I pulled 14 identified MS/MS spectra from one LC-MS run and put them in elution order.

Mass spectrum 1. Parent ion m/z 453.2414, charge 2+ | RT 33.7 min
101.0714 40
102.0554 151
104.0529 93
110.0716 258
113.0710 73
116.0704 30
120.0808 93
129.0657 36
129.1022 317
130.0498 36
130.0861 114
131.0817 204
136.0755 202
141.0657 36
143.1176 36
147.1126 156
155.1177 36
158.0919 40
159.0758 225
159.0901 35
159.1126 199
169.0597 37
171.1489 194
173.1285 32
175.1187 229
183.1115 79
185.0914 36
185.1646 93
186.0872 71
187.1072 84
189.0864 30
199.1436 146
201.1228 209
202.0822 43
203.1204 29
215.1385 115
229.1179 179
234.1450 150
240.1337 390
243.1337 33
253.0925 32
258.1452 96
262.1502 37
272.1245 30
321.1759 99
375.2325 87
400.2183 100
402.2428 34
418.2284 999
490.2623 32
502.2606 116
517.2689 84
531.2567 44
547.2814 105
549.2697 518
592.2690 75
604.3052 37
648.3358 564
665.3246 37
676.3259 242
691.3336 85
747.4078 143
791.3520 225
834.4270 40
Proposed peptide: ASVVMPSSK [99%]
Calculated monoisotopic mass: 904.4688 Da; Cleavages seen: 8 of 8
What each peak is: 147.1126 is y1 +K, 234.1450 is y2 +S, 321.1759 is y3 +S, 418.2284 is y4 +P, 549.2697 is y5 +M, 648.3358 is y6 +V, 747.4078 is y7 +V, 834.4270 is y8 +S, 159.0758 is b2 +AS, 258.1452 is b3 +V, 129.1022 is y1-H2O, 130.0861 is y1-NH3, 400.2183 is y4-H2O, 531.2567 is y5-H2O, 141.0657 is b2-H2O, 240.1337 is b3-H2O, 131.0817 is a2, 159.1126 is int. SV-CO, 171.1489 is int. VV-CO, 185.0914 is int. PS, 187.1072 is int. SV, 199.1436 is int. VV, 272.1245 is int. PSS, 104.0529 is M immonium
Looks chimeric with: LKGELESSDQVR/3 at m/z 454.24, with 175.1187 is y1, 402.2428 is y3, 517.2689 is y4, 604.3052 is y5, 691.3336 is y6

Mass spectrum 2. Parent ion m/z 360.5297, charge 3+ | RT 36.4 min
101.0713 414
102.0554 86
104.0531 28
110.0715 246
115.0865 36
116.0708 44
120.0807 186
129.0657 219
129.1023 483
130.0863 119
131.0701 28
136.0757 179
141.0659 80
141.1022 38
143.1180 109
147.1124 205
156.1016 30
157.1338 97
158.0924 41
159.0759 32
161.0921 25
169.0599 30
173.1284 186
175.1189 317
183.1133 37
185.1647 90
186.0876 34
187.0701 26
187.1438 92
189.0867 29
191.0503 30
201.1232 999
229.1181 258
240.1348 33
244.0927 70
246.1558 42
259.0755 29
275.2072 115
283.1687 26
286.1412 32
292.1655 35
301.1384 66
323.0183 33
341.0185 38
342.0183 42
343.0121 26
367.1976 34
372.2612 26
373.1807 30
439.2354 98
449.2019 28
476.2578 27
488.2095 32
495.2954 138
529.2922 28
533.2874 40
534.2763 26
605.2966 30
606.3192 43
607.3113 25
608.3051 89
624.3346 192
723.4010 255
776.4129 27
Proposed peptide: GADIVEGYKK [99%]
Calculated monoisotopic mass: 1078.5659 Da; Cleavages seen: 7 of 9
What each peak is: 147.1124 is y1 +K, 275.2072 is y2 +K, 495.2954 is y4 +GY, 624.3346 is y5 +E, 723.4010 is y6 +V, 476.2578 is y8++ +DI, 129.0657 is b2 +GA, 244.0927 is b3 +D, 129.1023 is y1-H2O, 130.0863 is y1-NH3, 606.3192 is y5-H2O, 607.3113 is y5-NH3, 101.0713 is a2, 286.1412 is int. VEG, 449.2019 is int. VEGY, 102.0554 is E immonium, 136.0757 is Y immonium

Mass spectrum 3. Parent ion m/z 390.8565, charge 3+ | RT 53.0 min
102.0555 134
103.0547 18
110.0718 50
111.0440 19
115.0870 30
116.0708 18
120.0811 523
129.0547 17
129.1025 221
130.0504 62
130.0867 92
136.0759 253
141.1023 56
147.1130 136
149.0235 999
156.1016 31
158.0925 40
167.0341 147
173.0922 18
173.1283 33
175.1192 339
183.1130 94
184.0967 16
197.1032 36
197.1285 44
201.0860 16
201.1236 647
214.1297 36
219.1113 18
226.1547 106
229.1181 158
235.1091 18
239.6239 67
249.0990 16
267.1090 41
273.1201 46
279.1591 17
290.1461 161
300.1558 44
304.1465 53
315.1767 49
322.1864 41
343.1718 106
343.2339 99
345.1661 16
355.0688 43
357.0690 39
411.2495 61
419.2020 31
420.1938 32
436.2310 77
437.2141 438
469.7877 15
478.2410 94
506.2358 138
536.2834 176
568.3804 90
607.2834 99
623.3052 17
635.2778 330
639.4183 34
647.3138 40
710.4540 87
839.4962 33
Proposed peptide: GREYEVFDR [99%]
Calculated monoisotopic mass: 1169.5465 Da; Cleavages seen: 7 of 8
What each peak is: 175.1192 is y1 +R, 290.1461 is y2 +D, 437.2141 is y3 +F, 219.1113 is y3++, 536.2834 is y4 +V, 214.1297 is b2 +GR, 343.1718 is b3 +E, 506.2358 is b4 +Y, 635.2778 is b5 +E, 158.0925 is y1-NH3, 273.1201 is y2-NH3, 419.2020 is y3-H2O, 647.3138 is y5-H2O, 197.1032 is b2-NH3, 315.1767 is a3, 478.2410 is a4, 607.2834 is a5, 102.0555 is E immonium, 120.0811 is F immonium, 136.0759 is Y immonium

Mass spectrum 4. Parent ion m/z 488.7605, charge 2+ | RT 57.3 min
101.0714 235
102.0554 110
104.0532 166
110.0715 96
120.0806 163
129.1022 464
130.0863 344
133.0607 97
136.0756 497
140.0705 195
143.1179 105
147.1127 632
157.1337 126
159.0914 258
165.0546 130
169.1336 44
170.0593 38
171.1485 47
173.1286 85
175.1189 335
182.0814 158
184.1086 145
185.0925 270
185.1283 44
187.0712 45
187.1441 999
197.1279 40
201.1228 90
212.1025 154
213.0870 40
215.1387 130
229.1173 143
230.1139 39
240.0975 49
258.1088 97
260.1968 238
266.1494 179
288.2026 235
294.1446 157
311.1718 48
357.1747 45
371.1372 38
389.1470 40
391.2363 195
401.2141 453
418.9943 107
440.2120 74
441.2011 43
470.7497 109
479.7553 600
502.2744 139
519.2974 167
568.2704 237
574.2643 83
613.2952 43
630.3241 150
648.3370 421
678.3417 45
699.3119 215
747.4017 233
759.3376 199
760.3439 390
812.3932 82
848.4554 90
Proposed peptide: QTVEQMLK [99%]
Calculated monoisotopic mass: 975.5059 Da; Cleavages seen: 7 of 7
What each peak is: 147.1127 is y1 +K, 260.1968 is y2 +L, 391.2363 is y3 +M, 519.2974 is y4 +Q, 648.3370 is y5 +E, 747.4017 is y6 +V, 848.4554 is y7 +T, 230.1139 is b2 +QT, 129.1022 is y1-H2O, 130.0863 is y1-NH3, 502.2744 is y4-NH3, 630.3241 is y5-H2O, 212.1025 is b2-H2O, 213.0870 is b2-NH3, 311.1718 is b3-H2O, 440.2120 is b4-H2O, 441.2011 is b4-NH3, 568.2704 is b5-H2O, 699.3119 is b6-H2O, 812.3932 is b7-H2O, 101.0714 is a1, 479.7553 is precursor-H2O++, 357.1747 is int. VEQ, 371.1372 is int. EQM-H2O, 389.1470 is int. EQM, 102.0554 is E immonium, 104.0532 is M immonium

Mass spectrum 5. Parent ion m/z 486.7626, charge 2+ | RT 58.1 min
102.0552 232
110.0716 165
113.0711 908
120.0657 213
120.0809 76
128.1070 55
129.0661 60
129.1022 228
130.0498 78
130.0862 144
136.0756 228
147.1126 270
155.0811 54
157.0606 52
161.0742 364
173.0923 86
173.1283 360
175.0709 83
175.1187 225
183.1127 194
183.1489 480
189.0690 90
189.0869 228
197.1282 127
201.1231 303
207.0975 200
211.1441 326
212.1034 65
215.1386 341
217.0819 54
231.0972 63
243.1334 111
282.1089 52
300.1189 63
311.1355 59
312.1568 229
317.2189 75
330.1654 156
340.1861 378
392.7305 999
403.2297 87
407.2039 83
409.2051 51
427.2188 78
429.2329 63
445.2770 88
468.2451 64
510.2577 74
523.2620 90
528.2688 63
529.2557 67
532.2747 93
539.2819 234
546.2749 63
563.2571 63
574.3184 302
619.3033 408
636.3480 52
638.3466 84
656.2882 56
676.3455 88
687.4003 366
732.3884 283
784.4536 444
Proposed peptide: GMPLEQAVK [99%]
Calculated monoisotopic mass: 971.5110 Da; Cleavages seen: 6 of 8
What each peak is: 147.1126 is y1 +K, 317.2189 is y3 +AV, 445.2770 is y4 +Q, 574.3184 is y5 +E, 687.4003 is y6 +L, 784.4536 is y7 +P, 392.7305 is y7++, 189.0690 is b2 +GM, 129.1022 is y1-H2O, 130.0862 is y1-NH3, 161.0742 is a2, 340.1861 is int. PLE, 468.2451 is int. PLEQ, 539.2819 is int. PLEQA, 638.3466 is int. PLEQAV, 102.0552 is E immonium

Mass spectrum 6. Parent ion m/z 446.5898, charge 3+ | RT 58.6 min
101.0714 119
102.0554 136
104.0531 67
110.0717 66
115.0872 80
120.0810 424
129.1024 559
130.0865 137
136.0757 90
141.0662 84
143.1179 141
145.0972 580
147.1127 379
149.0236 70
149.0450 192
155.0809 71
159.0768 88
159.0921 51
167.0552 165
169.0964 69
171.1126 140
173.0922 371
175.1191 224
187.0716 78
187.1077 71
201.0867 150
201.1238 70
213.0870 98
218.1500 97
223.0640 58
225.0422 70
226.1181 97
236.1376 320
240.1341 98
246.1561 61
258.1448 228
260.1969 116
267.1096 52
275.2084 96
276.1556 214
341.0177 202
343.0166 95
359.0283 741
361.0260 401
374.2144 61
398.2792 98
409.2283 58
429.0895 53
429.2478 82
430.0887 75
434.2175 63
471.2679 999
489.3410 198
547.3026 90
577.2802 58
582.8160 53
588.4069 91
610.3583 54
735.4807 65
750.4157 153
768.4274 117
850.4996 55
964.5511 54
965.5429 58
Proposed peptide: KIGVPDASVPQAR [99%]
Calculated monoisotopic mass: 1336.7463 Da; Cleavages seen: 7 of 12
What each peak is: 175.1191 is y1 +R, 246.1561 is y2 +A, 374.2144 is y3 +Q, 471.2679 is y4 +P, 236.1376 is y4++, 398.2792 is b4, 610.3583 is b6 +PD, 768.4274 is b8 +AS, 964.5511 is b10 +VP, 750.4157 is b8-H2O, 240.1341 is int. ASV-H2O, 258.1448 is int. ASV, 101.0714 is Q immonium
Looks chimeric with: TAAENDFVTLKK/3 at m/z 446.24, with 147.1127 is y1, 173.0922 is b2, 275.2084 is y2, 489.3410 is y4, 588.4069 is y5, 735.4807 is y6, 850.4996 is y7

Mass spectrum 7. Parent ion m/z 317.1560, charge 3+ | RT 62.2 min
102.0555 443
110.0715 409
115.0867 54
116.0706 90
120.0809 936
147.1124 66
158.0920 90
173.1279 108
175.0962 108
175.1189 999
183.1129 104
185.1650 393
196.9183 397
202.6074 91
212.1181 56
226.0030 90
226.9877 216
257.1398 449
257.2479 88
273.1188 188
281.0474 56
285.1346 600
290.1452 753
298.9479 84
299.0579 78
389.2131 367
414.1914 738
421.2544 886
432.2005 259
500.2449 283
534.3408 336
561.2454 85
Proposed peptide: HFFEVDR [98%]
Calculated monoisotopic mass: 948.4454 Da; Cleavages seen: 5 of 6
What each peak is: 175.1189 is y1 +R, 290.1452 is y2 +D, 389.2131 is y3 +V, 285.1346 is b2 +HF, 432.2005 is b3 +F, 561.2454 is b4 +E, 158.0920 is y1-NH3, 273.1188 is y2-NH3, 500.2449 is y4-H2O, 414.1914 is b3-H2O, 257.1398 is a2, 102.0555 is E immonium, 110.0715 is H immonium, 120.0809 is F immonium

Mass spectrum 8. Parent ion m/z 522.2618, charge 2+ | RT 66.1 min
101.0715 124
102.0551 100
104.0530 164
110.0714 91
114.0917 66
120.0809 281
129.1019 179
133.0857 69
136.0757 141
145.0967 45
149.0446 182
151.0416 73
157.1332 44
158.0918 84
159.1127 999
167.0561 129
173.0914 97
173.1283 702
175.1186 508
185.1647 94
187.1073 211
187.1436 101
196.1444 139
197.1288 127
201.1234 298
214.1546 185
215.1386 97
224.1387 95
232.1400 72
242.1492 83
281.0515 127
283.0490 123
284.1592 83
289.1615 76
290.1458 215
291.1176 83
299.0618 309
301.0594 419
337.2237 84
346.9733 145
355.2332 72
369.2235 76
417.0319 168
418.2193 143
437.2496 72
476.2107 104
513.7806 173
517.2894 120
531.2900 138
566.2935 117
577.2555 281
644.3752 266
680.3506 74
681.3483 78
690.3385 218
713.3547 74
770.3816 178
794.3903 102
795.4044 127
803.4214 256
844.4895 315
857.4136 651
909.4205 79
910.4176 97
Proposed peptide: SVSGFEVYR [99%]
Calculated monoisotopic mass: 1042.5084 Da; Cleavages seen: 6 of 8
What each peak is: 175.1186 is y1 +R, 437.2496 is y3 +VY, 566.2935 is y4 +E, 713.3547 is y5 +F, 770.3816 is y6 +G, 857.4136 is y7 +S, 187.1073 is b2 +SV, 158.0918 is y1-NH3, 159.1127 is a2, 102.0551 is E immonium, 120.0809 is F immonium, 136.0757 is Y immonium
Looks chimeric with: QLLLTADDR/2 at m/z 522.79, with 242.1492 is b2, 290.1458 is y2, 355.2332 is b3, 476.2107 is y4, 577.2555 is y5, 690.3385 is y6, 803.4214 is y7

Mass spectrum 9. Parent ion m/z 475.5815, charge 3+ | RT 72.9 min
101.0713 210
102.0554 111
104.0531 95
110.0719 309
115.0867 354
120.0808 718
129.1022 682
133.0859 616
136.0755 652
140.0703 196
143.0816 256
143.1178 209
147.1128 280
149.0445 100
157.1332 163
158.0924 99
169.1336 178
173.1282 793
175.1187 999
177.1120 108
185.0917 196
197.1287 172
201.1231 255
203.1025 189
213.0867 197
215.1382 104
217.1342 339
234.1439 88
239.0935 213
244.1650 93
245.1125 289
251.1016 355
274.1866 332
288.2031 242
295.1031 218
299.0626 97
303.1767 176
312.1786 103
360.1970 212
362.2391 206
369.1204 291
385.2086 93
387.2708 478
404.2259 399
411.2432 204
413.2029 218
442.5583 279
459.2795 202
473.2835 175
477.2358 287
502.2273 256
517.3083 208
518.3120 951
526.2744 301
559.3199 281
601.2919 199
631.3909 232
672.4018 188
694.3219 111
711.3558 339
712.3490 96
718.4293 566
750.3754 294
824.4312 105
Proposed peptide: VPFEQIGQDVHR [99%]
Calculated monoisotopic mass: 1423.7208 Da; Cleavages seen: 8 of 11
What each peak is: 175.1187 is y1 +R, 312.1786 is y2 +H, 411.2432 is y3 +V, 526.2744 is y4 +D, 711.3558 is y6 +GQ, 824.4312 is y7 +I, 442.5583 is y11+++, 197.1287 is b2 +VP, 601.2919 is b5 +FEQ, 158.0924 is y1-NH3, 694.3219 is y6-NH3, 169.1336 is a2, 502.2273 is int. PFEQ, 101.0713 is Q immonium, 102.0554 is E immonium, 110.0719 is H immonium, 120.0808 is F immonium

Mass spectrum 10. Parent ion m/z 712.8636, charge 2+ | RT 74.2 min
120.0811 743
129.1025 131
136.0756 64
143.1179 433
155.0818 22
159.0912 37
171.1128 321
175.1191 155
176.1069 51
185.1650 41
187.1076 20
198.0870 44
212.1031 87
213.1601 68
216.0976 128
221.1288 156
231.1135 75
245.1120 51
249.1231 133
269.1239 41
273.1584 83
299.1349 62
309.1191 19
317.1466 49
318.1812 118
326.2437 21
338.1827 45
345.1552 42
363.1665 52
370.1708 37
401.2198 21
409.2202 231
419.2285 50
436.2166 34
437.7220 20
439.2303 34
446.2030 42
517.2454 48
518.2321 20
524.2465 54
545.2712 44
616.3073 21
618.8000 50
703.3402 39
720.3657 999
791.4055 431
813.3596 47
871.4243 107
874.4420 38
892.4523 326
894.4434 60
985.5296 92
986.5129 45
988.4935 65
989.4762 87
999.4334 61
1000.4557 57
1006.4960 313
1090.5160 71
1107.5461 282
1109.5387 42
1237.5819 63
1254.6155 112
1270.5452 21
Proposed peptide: AVFTNTAPVDAYR [99%]
Calculated monoisotopic mass: 1423.7096 Da; Cleavages seen: 10 of 12
What each peak is: 175.1191 is y1 +R, 338.1827 is y2 +Y, 409.2202 is y3 +A, 524.2465 is y4 +D, 720.3657 is y6 +PV, 791.4055 is y7 +A, 892.4523 is y8 +T, 1006.4960 is y9 +N, 1107.5461 is y10 +T, 1254.6155 is y11 +F, 171.1128 is b2 +AV, 318.1812 is b3 +F, 419.2285 is b4 +T, 703.3402 is y6-NH3, 874.4420 is y8-H2O, 437.7220 is y8-H2O++, 988.4935 is y9-H2O, 989.4762 is y9-NH3, 1090.5160 is y10-NH3, 545.2712 is y10-H2O++, 1237.5819 is y11-NH3, 618.8000 is y11-H2O++, 401.2198 is b4-H2O, 616.3073 is b6-H2O, 143.1179 is a2, 198.0870 is int. TN-H2O, 216.0976 is int. TN, 221.1288 is int. FT-CO, 231.1135 is int. FT-H2O, 249.1231 is int. FT, 299.1349 is int. TNT-H2O, 317.1466 is int. TNT, 345.1552 is int. FTN-H2O, 363.1665 is int. FTN, 120.0811 is F immonium, 136.0756 is Y immonium

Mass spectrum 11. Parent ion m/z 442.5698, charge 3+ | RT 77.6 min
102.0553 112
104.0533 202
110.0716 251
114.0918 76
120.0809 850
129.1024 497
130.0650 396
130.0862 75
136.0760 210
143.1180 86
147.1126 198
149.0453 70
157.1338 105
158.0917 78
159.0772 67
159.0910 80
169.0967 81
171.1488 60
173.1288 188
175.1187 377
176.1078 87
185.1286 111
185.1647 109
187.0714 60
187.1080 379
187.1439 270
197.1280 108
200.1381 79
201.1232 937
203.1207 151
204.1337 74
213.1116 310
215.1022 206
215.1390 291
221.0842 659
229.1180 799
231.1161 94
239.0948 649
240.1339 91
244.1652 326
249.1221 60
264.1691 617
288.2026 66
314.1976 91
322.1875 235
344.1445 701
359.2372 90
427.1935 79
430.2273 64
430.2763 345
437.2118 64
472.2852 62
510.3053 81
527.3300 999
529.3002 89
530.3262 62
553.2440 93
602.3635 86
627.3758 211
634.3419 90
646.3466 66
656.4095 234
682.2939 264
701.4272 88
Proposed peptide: TTHSWSVPAALR [99%]
Calculated monoisotopic mass: 1324.6888 Da; Cleavages seen: 6 of 11
What each peak is: 175.1187 is y1 +R, 288.2026 is y2 +L, 359.2372 is y3 +A, 430.2763 is y4 +A, 527.3300 is y5 +P, 264.1691 is y5++, 427.1935 is b4, 158.0917 is y1-NH3, 510.3053 is y5-NH3, 682.2939 is b6-H2O, 240.1339 is int. PAA, 110.0716 is H immonium, 159.0910 is W immonium

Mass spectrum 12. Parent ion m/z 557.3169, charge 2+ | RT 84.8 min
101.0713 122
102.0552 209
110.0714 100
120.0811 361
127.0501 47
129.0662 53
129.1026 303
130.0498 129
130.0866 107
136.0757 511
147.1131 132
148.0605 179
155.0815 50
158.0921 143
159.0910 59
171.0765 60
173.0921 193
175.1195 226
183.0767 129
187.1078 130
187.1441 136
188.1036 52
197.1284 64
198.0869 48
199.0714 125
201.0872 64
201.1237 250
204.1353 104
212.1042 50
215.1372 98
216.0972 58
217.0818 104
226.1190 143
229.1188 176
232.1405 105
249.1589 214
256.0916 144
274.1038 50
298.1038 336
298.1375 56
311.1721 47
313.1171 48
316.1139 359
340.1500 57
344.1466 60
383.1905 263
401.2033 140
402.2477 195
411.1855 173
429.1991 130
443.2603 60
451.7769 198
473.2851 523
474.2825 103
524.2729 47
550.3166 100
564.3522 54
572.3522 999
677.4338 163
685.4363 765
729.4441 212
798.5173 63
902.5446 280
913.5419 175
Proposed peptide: EADLLIVGQR [95%]
Calculated monoisotopic mass: 1112.6190 Da; Cleavages seen: 5 of 9
What each peak is: 175.1195 is y1 +R, 572.3522 is y5, 685.4363 is y6 +L, 798.5173 is y7 +L, 913.5419 is y8 +D, 201.0872 is b2 +EA, 316.1139 is b3 +D, 429.1991 is b4 +L, 158.0921 is y1-NH3, 183.0767 is b2-H2O, 298.1038 is b3-H2O, 411.1855 is b4-H2O, 524.2729 is b5-H2O, 102.0552 is a1, 173.0921 is a2, 401.2033 is a4, 101.0713 is Q immonium

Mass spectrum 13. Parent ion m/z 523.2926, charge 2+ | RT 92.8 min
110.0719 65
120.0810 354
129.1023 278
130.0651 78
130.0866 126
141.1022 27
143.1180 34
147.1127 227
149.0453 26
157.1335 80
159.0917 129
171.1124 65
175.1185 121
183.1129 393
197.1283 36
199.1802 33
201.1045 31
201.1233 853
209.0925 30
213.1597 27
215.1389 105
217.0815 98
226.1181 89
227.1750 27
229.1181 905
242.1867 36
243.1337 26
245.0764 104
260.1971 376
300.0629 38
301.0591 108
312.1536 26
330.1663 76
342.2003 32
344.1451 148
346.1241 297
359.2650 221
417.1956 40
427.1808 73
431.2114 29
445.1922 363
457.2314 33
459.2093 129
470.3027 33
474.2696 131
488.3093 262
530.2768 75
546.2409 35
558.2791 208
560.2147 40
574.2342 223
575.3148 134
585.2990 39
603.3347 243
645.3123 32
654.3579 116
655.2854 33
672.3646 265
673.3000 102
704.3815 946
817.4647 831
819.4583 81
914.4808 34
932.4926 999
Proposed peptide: IDITDEVLK [99%]
Calculated monoisotopic mass: 1044.5703 Da; Cleavages seen: 8 of 8
What each peak is: 147.1127 is y1 +K, 260.1971 is y2 +L, 359.2650 is y3 +V, 488.3093 is y4 +E, 603.3347 is y5 +D, 704.3815 is y6 +T, 817.4647 is y7 +I, 932.4926 is y8 +D, 229.1181 is b2 +ID, 342.2003 is b3 +I, 558.2791 is b5 +TD, 129.1023 is y1-H2O, 130.0866 is y1-NH3, 242.1867 is y2-H2O, 914.4808 is y8-H2O, 201.1233 is a2, 197.1283 is int. IT-H2O, 213.1597 is int. VL, 215.1389 is int. IT, 217.0815 is int. TD, 245.0764 is int. DE, 312.1536 is int. DIT-H2O, 330.1663 is int. DIT, 344.1451 is int. DEV, 346.1241 is int. TDE, 445.1922 is int. DITD, 457.2314 is int. DEVL, 459.2093 is int. ITDE

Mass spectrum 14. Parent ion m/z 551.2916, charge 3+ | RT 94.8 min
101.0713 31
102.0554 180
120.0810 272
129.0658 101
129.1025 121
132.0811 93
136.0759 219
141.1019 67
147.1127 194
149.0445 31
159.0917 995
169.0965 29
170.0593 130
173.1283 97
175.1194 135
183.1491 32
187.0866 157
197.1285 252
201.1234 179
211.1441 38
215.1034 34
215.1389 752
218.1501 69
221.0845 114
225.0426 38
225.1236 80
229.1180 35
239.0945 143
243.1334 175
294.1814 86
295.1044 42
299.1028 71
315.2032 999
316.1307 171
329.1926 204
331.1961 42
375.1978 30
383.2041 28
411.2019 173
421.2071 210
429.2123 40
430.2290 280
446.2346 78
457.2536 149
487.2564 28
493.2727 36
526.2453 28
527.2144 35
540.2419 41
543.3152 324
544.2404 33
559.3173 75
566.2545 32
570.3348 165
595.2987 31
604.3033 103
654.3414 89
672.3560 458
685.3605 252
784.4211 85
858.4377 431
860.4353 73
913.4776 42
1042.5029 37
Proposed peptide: AGAPLTVEEVDLQGPR [90%]
Calculated monoisotopic mass: 1650.8577 Da; Cleavages seen: 9 of 15
What each peak is: 175.1194 is y1 +R, 329.1926 is y3 +GP, 457.2536 is y4 +Q, 570.3348 is y5 +L, 685.3605 is y6 +D, 784.4211 is y7 +V, 913.4776 is y8 +E, 1042.5029 is y9 +E, 129.0658 is b2 +AG, 493.2727 is b6-H2O, 101.0713 is a2, 102.0554 is E immonium

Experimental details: The digesting enzyme was trypsin. Peptides were fragmented with HCD and the spectra were recorded on Q Exactive HF.